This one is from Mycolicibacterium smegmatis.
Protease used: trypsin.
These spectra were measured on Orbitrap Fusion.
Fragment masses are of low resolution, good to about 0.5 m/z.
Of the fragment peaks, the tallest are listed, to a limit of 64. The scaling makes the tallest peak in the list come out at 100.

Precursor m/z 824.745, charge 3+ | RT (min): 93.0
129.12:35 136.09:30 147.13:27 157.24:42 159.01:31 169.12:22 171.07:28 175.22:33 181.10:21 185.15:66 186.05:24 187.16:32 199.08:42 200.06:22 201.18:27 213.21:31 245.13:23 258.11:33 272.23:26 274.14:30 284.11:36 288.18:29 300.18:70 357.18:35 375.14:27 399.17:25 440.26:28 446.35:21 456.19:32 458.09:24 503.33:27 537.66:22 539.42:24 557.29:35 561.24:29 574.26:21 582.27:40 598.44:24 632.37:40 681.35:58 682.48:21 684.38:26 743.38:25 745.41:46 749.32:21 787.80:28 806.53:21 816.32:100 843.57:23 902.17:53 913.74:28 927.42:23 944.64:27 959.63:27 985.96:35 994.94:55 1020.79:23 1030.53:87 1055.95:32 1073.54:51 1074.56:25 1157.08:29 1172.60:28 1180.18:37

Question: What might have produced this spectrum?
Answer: LGELAADLDRYPQYADVPFYR
ID confidence: very high

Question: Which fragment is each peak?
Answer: {"y8": 1030.53, "b3": 300.18, "y5": 681.35, "y16 2+ or b18 2+": 994.94, "y14 2+": 902.17, "y4": 582.27, "y20 2+": 1180.18, "y1": 175.22, "immonium Y": 136.09, "b2": 171.07, "y15 2+": 959.63, "a3": 272.23, "y5 isotope": 682.48}

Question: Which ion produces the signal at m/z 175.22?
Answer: m/z 175.22 is y1: the last residue (R), charge 1+.

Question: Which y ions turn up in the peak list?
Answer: y1, y4, y5, y8, y14, y15 and y20.

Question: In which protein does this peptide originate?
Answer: 23s ribosomal RNA methyltransferase (MSMEG_5687, A0R432), residues 67 to 87.

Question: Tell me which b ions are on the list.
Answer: b2 and b3.